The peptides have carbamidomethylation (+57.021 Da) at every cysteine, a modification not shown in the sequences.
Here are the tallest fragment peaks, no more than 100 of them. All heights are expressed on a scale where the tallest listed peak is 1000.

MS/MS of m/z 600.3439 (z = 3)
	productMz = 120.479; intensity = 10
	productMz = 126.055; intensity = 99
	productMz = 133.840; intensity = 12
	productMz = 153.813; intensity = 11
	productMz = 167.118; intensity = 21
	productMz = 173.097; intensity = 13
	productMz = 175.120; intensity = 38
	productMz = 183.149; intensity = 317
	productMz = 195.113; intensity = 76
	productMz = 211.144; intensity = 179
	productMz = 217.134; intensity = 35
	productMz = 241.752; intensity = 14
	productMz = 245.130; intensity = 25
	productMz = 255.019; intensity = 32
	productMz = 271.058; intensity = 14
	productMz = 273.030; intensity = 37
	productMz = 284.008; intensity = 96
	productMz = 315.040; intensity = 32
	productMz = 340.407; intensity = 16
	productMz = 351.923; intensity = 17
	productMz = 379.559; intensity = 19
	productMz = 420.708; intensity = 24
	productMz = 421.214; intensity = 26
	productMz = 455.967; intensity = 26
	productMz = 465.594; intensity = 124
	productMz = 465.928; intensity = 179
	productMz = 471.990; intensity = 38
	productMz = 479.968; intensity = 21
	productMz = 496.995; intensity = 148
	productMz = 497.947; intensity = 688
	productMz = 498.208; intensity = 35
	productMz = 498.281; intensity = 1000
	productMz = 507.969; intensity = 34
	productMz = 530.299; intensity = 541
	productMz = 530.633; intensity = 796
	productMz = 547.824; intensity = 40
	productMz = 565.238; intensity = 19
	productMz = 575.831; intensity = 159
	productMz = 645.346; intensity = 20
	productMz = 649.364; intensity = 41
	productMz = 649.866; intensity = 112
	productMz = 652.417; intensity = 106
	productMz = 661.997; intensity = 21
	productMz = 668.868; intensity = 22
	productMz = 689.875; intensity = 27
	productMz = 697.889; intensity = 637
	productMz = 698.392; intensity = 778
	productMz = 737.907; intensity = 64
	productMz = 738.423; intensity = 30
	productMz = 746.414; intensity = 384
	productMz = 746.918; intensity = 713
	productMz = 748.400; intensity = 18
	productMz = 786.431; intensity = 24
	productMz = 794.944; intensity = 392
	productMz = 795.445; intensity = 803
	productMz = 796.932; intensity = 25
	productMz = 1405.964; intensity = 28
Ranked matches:
#1 PLPPPFGPGMRPPLGLR (prob. 90%)
Modifications: none; Mass error: +1.3 ppm; Intensity explained: 66%; Cleavages seen: 6 of 16; Protein's organism: Homo sapiens; Residues the ladder does not order: P1-L2, P5-F6, G7-R11, P12-L16
Fragment ions: 175.120 -> y1 | 652.417 -> y6 | 575.831 -> y11²⁺ | 697.889 -> y13²⁺ | 746.414 -> y14²⁺ | 497.947 -> y14³⁺ | 794.944 -> y15²⁺ | 530.299 -> y15³⁺ | 211.144 -> b2 | 649.364 -> b6 | 737.907 -> y14-NH3²⁺ | 786.431 -> y15-NH3²⁺ | 183.149 -> a2 | 498.281 -> y14³⁺ 13C | 530.633 -> y15³⁺ 13C | 698.392 -> y13²⁺ 13C

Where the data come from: Taxon: Homo sapiens. The enzyme used for digestion was trypsin. Fragmented using HCD.